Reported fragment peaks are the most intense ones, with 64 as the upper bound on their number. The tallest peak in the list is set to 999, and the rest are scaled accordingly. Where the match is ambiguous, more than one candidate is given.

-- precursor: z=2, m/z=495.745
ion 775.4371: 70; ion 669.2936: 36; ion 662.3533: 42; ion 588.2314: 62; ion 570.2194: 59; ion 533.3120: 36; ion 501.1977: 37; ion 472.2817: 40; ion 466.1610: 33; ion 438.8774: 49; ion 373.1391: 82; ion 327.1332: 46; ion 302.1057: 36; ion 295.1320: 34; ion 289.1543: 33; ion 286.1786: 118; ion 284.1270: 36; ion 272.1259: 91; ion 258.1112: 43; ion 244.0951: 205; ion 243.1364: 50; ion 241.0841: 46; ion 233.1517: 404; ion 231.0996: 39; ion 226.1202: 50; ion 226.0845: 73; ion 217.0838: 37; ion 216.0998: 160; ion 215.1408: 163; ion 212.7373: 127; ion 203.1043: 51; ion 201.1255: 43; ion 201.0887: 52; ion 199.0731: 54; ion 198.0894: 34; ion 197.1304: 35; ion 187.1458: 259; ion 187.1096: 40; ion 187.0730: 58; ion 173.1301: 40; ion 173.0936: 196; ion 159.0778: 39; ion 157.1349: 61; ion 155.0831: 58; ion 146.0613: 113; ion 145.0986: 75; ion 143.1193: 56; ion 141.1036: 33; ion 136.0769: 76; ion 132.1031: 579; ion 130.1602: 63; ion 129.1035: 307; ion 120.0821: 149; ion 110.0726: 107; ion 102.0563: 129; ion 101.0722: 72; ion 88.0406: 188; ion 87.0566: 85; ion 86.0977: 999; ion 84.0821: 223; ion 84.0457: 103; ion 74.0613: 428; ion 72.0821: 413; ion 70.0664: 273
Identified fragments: imm. V = 72.0821 | imm. T = 74.0613 | imm. E-H2O = 84.0457 | imm. L/I = 86.0977 | a1 = 87.0566 | imm. Q = 101.0722 | imm. E = 102.0563 | y1 = 132.1031 | int. AT-CO = 145.0986 | int. AT-H2O = 155.0831 | int. AT = 173.0936 | int. SV = 187.1096 | y2-H2O = 215.1408 | a2 = 216.0998 | b2-H2O = 226.0845 | y2 = 233.1517 | b2 = 244.0951 | int. EQ = 258.1112 | y3-H2O = 286.1786 | b3 = 373.1391 | y5-H2O = 472.2817 | b4 = 501.1977 | b5-H2O = 570.2194 | b5 = 588.2314 | b6-H2O = 669.2936
Leading candidate: NEEQSVATL
ID confidence: 99%
Modifications: none | Elemental formula: C40H67N11O18 | Calculated mass: 989.4666 Da | Bond coverage: 6 of 8 | Species: Homo sapiens | Neutral mass: 989.475 Da | Residues whose order the peaks leave open: N1-E2, V6-A7

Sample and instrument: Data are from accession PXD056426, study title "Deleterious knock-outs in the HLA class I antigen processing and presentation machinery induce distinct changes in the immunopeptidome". The sample under study is from Homo sapiens. Conditions of this sample: strain: HAP1; material: cultured cells; extract: HLA class I immunopeptides (W6/32 immunoprecipitation). The samples were not digested with a protease. Which instrument and fragmentation? Q Exactive HF and HCD.